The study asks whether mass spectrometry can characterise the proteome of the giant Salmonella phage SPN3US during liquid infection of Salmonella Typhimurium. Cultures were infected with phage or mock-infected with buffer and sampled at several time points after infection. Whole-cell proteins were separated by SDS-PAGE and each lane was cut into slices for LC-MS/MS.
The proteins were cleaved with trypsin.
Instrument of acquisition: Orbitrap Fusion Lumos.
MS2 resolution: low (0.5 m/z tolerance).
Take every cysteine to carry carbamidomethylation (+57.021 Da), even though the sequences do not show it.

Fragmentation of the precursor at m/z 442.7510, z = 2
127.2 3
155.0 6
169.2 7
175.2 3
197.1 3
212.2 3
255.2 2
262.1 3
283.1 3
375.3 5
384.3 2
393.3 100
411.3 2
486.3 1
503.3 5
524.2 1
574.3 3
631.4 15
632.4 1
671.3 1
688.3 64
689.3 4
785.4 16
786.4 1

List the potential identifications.
#1 VPGGAQLSR [very strong, 99%]

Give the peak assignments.
169.2 [a2], 175.2 [y1], 197.1 [b2], 262.1 [y2], 283.1 [a4], 375.3 [y3], 393.3 [y8^2], 486.3 [y4-17], 503.3 [y4], 574.3 [y5], 631.4 [y6], 632.4 [y6 M+1], 671.3 [y7-17], 688.3 [y7], 689.3 [y7 M+1], 785.4 [y8], 786.4 [y8 M+1]

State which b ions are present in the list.
b2.

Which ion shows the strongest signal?
The annotation at m/z 393.3 is y8^2, which stands for the last 8 residues (PGGAQLSR), charge 2+.

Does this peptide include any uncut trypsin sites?
Count: 0.